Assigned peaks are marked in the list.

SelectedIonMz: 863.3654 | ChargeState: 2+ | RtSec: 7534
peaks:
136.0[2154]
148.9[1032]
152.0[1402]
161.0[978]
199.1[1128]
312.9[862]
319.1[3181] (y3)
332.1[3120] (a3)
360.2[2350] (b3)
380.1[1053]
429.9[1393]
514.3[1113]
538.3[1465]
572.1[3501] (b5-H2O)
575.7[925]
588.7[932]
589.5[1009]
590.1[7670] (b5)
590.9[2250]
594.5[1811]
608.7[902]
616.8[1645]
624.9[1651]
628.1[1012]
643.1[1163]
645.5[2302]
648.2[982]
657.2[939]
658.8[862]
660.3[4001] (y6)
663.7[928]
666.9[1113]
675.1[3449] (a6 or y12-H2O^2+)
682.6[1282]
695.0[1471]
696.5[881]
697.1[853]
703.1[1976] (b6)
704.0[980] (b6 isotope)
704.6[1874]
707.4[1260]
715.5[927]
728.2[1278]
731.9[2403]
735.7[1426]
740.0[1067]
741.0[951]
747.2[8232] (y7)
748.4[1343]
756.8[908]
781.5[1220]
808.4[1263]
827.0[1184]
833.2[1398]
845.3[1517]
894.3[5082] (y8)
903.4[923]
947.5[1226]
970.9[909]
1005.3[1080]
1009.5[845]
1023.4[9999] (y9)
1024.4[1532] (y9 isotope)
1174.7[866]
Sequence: (-17.03)-QFTDDIEFSPEDGSR
Reliability: confident
Modifications: cyclisation to pyroglutamate on the N-terminus
Precursor error: -0.2 ppm
Backbone bonds with an ion: 7 of 14
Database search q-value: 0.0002
From protein: 2-isopropylmalate synthase (leuA, Q0KCT8)
Residues: 131-145
Species: Cupriavidus necator
Order not fixed by the main ion series: Q1-T3, P10-D12, G13-R15

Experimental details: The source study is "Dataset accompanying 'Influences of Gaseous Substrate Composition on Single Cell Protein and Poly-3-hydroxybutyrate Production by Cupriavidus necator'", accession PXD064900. Organism of origin: Cupriavidus necator H16. The sample: strain: H16 (ATCC 17699); material: cell pellet; medium: defined minimal medium DSM 55 modified. Peptides were generated by digestion with trypsin. Data were collected on Orbitrap Fusion Lumos. The fragment scans are low resolution (about ±0.5 m/z).